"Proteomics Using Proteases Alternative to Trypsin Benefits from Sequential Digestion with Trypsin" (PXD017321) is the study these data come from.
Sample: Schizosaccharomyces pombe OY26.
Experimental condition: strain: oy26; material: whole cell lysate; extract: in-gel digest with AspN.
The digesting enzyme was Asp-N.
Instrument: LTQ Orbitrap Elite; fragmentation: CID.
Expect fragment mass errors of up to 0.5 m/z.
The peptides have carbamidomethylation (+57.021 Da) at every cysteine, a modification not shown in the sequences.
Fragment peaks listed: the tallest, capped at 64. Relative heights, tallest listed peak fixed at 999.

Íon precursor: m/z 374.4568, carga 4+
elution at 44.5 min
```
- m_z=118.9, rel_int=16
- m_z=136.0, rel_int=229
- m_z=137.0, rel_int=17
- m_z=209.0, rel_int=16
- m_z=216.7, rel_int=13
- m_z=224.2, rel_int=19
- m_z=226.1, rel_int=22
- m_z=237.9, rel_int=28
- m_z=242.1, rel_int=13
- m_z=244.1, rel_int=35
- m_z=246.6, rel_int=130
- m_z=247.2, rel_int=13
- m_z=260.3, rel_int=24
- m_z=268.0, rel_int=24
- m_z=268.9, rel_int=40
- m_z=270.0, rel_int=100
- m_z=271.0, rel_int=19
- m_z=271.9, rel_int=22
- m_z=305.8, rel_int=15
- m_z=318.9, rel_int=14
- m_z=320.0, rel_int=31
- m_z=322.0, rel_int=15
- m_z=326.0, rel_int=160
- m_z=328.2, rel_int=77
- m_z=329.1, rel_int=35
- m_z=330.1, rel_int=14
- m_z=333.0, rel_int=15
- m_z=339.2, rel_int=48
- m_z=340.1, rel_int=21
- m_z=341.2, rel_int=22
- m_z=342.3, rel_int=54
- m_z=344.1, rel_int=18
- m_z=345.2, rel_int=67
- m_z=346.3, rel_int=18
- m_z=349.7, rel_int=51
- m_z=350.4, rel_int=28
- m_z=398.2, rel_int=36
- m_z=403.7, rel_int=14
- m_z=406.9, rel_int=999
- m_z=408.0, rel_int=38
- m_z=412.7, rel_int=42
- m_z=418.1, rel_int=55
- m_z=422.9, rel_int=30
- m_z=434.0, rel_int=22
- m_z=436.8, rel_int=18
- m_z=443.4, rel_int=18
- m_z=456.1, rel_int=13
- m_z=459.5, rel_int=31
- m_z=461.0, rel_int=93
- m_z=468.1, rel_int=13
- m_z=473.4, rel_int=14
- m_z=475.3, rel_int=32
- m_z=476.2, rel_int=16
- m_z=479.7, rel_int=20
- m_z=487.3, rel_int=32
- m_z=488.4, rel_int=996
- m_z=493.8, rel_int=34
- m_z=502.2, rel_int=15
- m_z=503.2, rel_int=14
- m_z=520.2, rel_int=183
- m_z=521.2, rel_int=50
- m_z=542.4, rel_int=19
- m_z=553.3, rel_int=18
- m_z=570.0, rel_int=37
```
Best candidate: DKIYYNRPGKQL, 0.99
Modified residues: none
Calculated monoisotopic mass: 1493.7991 Da
Precursor error: -0.6 ppm
Intensity explained: 66%
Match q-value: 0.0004
Taxon: Schizosaccharomyces pombe
Interpreted peaks: 136.0 is imm. Y, 226.1 is b2-H2O, 244.1 is b2, 260.3 is y2, 326.0 is y8^3, 339.2 is b3-H2O, 349.7 is y6^2, 406.9 is y7^2, 461.0 is y11^3, 488.4 is y8^2, 520.2 is b4, 521.2 is b4 isotope